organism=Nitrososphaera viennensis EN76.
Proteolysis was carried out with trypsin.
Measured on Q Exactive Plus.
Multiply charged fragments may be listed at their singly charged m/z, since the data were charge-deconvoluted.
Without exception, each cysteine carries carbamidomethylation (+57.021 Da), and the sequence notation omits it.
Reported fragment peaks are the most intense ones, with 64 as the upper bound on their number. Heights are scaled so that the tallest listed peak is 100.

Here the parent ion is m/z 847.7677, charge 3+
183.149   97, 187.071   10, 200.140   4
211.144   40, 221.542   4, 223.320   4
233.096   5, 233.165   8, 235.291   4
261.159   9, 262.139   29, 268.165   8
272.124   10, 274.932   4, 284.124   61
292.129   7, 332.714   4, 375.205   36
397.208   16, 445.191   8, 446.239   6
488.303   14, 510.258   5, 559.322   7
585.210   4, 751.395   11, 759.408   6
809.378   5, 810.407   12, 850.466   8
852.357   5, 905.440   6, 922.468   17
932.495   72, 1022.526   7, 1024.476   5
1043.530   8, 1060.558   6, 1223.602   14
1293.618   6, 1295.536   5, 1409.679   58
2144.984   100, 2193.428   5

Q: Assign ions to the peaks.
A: y2 +DK = 262.139, y4 +LL = 488.303, y8 = 932.495, y9 +Q = 1060.558, y10 +Y = 1223.602, y12 +GE = 1409.679, y14^2 +PI = 810.407, b2 +IF = 261.159, b3 +N = 375.205, b5 +IA = 559.322, b7 +AE = 759.408, b8 +Y = 922.468, y9-NH3 = 1043.530, b8-NH3 = 905.440, a2 = 233.165, int PIG = 268.165, int AAE = 272.124, int PIGE = 397.208, int SDEL = 445.191, int FNIA = 446.239

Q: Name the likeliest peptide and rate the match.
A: IFNIAAEYPIGEYQSDELLLDK (confidence 0.90)

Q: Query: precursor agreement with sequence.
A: Theory gives m/z 847.7635; the error is then +5.0 ppm.

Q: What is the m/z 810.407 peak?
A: The signal at m/z 810.407 is annotated y14^2: the last 14 residues (PIGEYQSDELLLDK), charge 2+.

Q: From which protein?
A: Asparagine--tRNA ligase (asnS, A0A060HUY8), residues 95 to 116.

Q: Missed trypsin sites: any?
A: None were missed.